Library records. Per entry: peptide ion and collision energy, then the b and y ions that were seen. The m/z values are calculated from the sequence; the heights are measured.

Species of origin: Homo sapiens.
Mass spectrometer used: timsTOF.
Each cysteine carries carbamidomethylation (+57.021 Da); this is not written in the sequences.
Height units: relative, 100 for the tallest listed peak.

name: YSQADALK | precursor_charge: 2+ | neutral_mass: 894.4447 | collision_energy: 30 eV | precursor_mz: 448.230
m/z rel_int Ion
260.197 100 y(2)
331.234 83 y(3)
446.261 54 y(4)
450.198 50 b(4)
517.298 73 y(5)
645.357 78 y(6)
732.389 60 y(7)

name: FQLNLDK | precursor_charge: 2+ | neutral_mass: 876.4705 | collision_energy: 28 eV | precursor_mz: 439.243
m/z rel_int Ion
262.140 50 y(2)
375.224 57 y(3)
489.267 81 y(4)
602.351 100 y(5)
730.409 35 y(6)

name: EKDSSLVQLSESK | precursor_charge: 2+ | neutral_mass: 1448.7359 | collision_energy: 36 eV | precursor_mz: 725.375
m/z rel_int Ion
363.187 96 y(3)
373.172 84 b(3)
450.219 79 y(4)
460.204 79 b(4)
547.236 94 b(5)
563.304 87 y(5)
691.362 35 y(6)
759.388 100 b(7)
790.430 83 y(7)
887.447 49 b(8)
903.515 88 y(8)
990.547 52 y(9)
1000.531 56 b(9)
1077.579 35 y(10)
1087.563 20 b(10)
1192.606 27 y(11)
1216.606 54 b(11)

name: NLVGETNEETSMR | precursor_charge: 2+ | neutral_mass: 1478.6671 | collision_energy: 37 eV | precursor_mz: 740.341
m/z rel_int Ion
327.203 40 b(3)
393.191 38 y(3)
494.239 45 y(4)
623.282 100 y(5)
866.367 51 y(7)
967.415 75 y(8)
1087.490 60 b(10)
1096.458 43 y(9)
1153.479 61 y(10)
1252.547 42 y(11)

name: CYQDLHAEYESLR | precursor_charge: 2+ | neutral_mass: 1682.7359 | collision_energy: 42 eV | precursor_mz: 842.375
m/z rel_int Ion
375.235 100 y(3)
796.384 86 y(6)
817.330 69 b(6)
867.421 45 y(7)
1004.480 49 y(8)

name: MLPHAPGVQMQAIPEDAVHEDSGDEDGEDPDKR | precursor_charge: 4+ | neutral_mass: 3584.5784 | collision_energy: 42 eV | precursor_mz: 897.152
m/z rel_int Ion
303.214 73 y(2)
342.185 22 b(3)
466.245 44 b(9)^2
479.243 57 b(4)
515.294 89 y(4)
531.765 48 b(10)^2
550.281 40 b(5)
595.794 100 b(11)^2
630.321 32 y(5)
631.313 53 b(12)^2
647.333 49 b(6)
660.271 69 y(12)^2
687.855 48 b(13)^2
803.423 36 b(8)
816.385 21 y(7)
850.835 52 y(15)^2
931.482 42 b(9)
1057.923 37 y(19)^2
1106.449 63 y(20)^2
1162.991 37 y(21)^2
1198.510 41 y(22)^2
1261.618 25 b(12)

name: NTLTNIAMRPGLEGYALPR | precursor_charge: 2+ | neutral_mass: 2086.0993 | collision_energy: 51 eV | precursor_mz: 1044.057
m/z rel_int Ion
385.256 100 y(3)
456.293 60 y(4)
657.357 95 b(6)
676.378 77 y(6)
1015.535 71 b(9)
1072.579 58 y(10)
1228.680 87 y(11)
1282.694 49 b(12)

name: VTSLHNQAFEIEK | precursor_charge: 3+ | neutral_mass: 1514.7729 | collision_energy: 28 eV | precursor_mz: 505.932
m/z rel_int Ion
518.282 70 y(4)
558.278 100 y(9)^2
652.341 35 b(6)
658.336 33 y(11)^2
665.350 30 y(5)
708.859 76 y(12)^2
736.388 20 y(6)
780.400 26 b(7)
864.446 69 y(7)

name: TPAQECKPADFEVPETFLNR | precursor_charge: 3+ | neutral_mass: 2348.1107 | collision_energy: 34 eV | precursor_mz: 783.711
m/z rel_int Ion
289.162 38 y(2)
398.203 22 b(4)
402.246 37 y(3)
408.189 20 b(7)^2
438.732 49 y(7)^2
488.267 9 y(8)^2
492.234 28 b(9)^2
527.246 3 b(5)
549.314 25 y(4)
549.748 30 b(10)^2
623.282 33 b(11)^2
650.362 43 y(5)
687.277 26 b(6)
687.803 36 b(12)^2
737.338 57 b(13)^2
767.880 34 y(13)^2
779.405 34 y(6)
815.372 17 b(7)
876.457 100 y(7)
900.909 15 b(16)^2
911.943 32 y(15)^2
975.526 6 y(8)
976.465 34 y(16)^2
983.461 18 b(9)
1076.012 24 y(18)^2
1098.488 10 b(10)
1104.568 10 y(9)
1124.539 16 y(19)^2
1374.599 19 b(12)
1473.668 10 b(13)

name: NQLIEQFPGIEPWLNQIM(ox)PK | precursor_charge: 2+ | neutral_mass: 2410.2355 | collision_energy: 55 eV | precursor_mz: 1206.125
m/z rel_int Ion
243.109 21 b(2)
356.193 34 b(3)
469.277 40 b(4)
598.320 50 b(5)
632.344 46 y(5)
726.378 100 b(6)
746.387 39 y(6)
873.446 68 b(7)
1142.603 53 y(9)

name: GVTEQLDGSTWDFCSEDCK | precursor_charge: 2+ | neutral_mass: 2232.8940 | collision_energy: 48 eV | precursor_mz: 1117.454
m/z rel_int Ion
307.143 79 y(2)
515.246 26 b(5)
628.330 89 b(6)
638.245 72 y(5)
743.357 82 b(7)
798.276 79 y(6)
800.378 62 b(8)
887.411 91 b(9)
945.344 92 y(7)
988.458 55 b(10)
1060.371 37 y(8)
1246.450 29 y(9)
1347.498 48 y(10)
1434.530 42 y(11)
1491.552 100 y(12)